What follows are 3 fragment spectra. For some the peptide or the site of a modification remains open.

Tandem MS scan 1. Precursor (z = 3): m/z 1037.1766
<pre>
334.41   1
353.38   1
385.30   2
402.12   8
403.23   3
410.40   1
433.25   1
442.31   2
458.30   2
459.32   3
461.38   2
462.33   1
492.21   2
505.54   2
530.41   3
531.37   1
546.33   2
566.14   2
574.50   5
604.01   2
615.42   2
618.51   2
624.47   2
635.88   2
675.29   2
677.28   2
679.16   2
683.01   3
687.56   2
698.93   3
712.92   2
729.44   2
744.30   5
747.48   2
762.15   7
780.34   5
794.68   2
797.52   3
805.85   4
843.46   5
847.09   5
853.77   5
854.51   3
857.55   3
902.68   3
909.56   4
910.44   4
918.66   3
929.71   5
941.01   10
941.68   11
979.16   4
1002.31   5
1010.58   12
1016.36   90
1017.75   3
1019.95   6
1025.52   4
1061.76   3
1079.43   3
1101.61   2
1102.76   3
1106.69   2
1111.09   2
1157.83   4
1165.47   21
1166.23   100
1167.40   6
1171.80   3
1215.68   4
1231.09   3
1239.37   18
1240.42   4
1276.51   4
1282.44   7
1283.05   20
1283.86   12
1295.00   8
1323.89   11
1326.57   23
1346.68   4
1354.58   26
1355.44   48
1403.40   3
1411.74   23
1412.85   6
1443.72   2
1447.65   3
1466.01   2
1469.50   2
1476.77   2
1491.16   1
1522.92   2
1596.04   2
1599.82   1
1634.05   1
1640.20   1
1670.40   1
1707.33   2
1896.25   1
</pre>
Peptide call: C[+57.0215]QIGSSM[+15.9949]PSDPVQLQIHNDWLLLQASR
Confidence in the match: 0.99
Next best: none close
Modified residues: carbamidomethylation on C1 and oxidation on M7
Calculated monoisotopic mass: 3108.5121 Da
Share of listed intensity explained: 34%
Organism: Mus musculus
Explained peaks: 574.50 [y_5], 687.56 [y_6], 1101.61 [y_9], 1215.68 [y_10], 797.52 [y_13^2], 1016.36 [y_17^2], 1165.47 [y_20^2], 1239.37 [y_21^2], 1283.05 [y_22^2], 1326.57 [y_23^2], 1354.58 [y_24^2], 402.12 [b_3], 459.32 [b_4], 780.34 [b_7], 1079.43 [b_10]

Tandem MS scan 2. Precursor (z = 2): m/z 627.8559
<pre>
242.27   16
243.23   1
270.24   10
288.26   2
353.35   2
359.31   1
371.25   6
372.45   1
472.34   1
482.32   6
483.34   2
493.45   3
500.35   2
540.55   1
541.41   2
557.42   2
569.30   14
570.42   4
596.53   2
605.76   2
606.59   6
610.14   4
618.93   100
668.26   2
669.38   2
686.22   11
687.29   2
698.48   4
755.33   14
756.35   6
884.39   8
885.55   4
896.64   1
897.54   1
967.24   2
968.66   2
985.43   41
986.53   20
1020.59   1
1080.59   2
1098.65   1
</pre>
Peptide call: [+57.0215]-VLTEGEPLALR
Confidence in the match: 0.75
Next best: none close
Explained peaks: 569.30 [y_5], 698.48 [y_6], 755.33 [y_7], 884.39 [y_8], 985.43 [y_9], 493.45 [y_9^2], 270.24 [b_2], 371.25 [b_3], 500.35 [b_4], 686.22 [b_6], 968.66 [y_9-17], 353.35 [b_3-18], 482.32 [b_4-18], 242.27 [a_2], 618.93 [prec-18^2], 372.45 [b_3+i], 483.34 [b_4-18+i], 570.42 [y_5+i], 687.29 [b_6+i], 756.35 [y_7+i], 885.55 [y_8+i], 986.53 [y_9+i]

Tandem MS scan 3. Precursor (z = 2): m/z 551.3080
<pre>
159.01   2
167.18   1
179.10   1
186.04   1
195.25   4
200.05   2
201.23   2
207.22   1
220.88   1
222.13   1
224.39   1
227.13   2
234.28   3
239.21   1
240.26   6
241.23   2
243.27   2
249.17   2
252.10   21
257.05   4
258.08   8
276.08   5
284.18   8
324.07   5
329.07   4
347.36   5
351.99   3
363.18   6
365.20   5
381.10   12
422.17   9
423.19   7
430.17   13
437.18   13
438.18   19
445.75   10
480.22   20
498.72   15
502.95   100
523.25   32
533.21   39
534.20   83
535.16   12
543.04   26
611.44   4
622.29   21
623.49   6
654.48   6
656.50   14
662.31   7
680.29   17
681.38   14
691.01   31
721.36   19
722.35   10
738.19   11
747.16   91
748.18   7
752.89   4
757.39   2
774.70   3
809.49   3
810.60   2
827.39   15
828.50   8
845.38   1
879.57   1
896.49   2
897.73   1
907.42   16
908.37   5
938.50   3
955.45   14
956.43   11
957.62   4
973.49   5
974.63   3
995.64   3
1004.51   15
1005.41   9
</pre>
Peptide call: PPWVSIFQK
Confidence in the match: 0.99
Next best: none close
Modified residues: none
Calculated monoisotopic mass: 1100.6019 Da
Share of listed intensity explained: 37%
Organism: Mus musculus
Explained peaks: 422.17 [y_3], 622.29 [y_5], 721.36 [y_6], 907.42 [y_7], 1004.51 [y_8], 502.95 [y_8^2], 381.10 [b_3], 480.22 [b_4], 680.29 [b_6], 827.39 [b_7], 955.45 [b_8], 257.05 [y_2-18], 258.08 [y_2-17], 363.18 [b_3-18], 662.31 [b_6-18], 809.49 [b_7-18], 938.50 [b_8-17], 159.01 [imm(W)], 623.49 [y_5+i], 722.35 [y_6+i], 828.50 [b_7+i], 908.37 [y_7+i], 956.43 [b_8+i], 1005.41 [y_8+i]

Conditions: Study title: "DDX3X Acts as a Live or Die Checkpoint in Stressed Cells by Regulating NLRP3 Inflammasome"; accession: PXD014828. Sampled organism(s): Mus musculus. Enzyme used for proteolysis: trypsin. The spectra were recorded on Q Exactive. Fragment tolerance: 0.5 m/z.